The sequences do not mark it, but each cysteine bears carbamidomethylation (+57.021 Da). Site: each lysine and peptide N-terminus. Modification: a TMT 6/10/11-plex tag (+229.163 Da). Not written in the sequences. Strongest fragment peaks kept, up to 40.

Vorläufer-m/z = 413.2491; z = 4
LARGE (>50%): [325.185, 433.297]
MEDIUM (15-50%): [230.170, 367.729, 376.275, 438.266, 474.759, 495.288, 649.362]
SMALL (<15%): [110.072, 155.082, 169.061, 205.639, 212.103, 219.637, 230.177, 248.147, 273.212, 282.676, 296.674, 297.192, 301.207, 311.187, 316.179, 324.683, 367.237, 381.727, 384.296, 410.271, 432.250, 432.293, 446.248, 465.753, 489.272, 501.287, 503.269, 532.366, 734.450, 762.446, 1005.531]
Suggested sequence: AHGPGLEGGLVGK
How sure: very high, 99%
Modifications: only the fixed ones
Molecular formula: C68[13C]8H126N18[15N]2O20
Bond coverage: 12 of 12
Organism: Homo sapiens
Fragment assignments: 110.072 [Imm-H] | 155.082 [int. GP] | 212.103 [int. GPG] | 219.637 [b2^2] | 230.170 [whole tag] | 248.147 [b3^2] | 273.212 [a1] | 296.674 [b4^2] | 301.207 [b1] | 316.179 [b5-18^2] | 325.185 [b5^2] | 376.275 [y1] | 381.727 [b6^2] | 410.271 [a2] | 433.297 [y2] | 438.266 [b2] | 446.248 [b7^2] | 465.753 [b8-18^2] | 474.759 [b8^2] | 495.288 [b3] | 503.269 [b9^2] | 532.366 [y3] | 649.362 [b5] | 734.450 [a6] | 762.446 [b6] | 1005.531 [b9]

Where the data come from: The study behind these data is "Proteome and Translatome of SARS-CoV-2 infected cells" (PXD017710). Organism: Homo sapiens. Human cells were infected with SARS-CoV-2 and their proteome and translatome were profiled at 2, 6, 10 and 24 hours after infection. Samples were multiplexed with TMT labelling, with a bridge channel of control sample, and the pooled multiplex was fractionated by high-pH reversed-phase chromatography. Experimental condition: run type: fraction series; material: cells; fraction: 5. The proteins had been digested by trypsin. MS instrument: Q Exactive HF | fragmentation: HCD.